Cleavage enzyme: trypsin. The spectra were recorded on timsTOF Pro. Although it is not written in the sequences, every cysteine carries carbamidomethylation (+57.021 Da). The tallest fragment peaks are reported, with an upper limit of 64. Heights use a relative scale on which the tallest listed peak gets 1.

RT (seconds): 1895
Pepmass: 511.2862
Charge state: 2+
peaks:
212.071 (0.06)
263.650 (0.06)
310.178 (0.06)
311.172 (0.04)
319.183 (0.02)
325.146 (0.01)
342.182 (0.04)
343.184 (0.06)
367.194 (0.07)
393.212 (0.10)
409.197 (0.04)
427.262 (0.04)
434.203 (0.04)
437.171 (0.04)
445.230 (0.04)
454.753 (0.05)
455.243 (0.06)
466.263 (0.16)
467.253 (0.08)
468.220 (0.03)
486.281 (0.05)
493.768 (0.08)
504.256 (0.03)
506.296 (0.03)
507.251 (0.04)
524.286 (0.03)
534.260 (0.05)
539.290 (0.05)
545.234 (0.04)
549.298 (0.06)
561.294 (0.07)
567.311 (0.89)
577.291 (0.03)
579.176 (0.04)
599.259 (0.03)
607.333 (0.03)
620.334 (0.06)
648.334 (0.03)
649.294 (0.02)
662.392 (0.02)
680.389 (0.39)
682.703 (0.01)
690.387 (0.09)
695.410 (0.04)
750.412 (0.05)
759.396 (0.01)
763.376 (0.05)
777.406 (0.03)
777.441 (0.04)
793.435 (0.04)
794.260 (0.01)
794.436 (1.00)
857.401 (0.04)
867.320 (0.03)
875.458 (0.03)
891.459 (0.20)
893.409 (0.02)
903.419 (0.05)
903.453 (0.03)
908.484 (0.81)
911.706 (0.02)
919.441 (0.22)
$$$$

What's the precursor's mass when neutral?
From (m/z − 1.00728) × 2 we get 1020.558 Da.

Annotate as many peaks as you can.
y2 +YK	310.18
y3 +G	367.19
y4 +V	466.26
y5 +T	567.31
y6 +I	680.39
y7 +N	794.44
y8 +N	908.48
y8²⁺	454.75
b3 +INN	342.18
b8	875.46
y5-H2O	549.30
y6-H2O	662.39
y7-NH3	777.41
y8-NH3	891.46
b3-NH3	325.15
b5-NH3	539.29

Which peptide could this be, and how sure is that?
INNITVGYK, probability 99%

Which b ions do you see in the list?
b3 and b8.

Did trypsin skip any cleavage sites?
No missed sites.

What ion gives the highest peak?
It is y7 at m/z 794.436: the last 7 residues (NITVGYK), charge 1+.

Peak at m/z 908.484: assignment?
m/z 908.484 is labelled y8, which refers to the last 8 residues (NNITVGYK), charge 1+.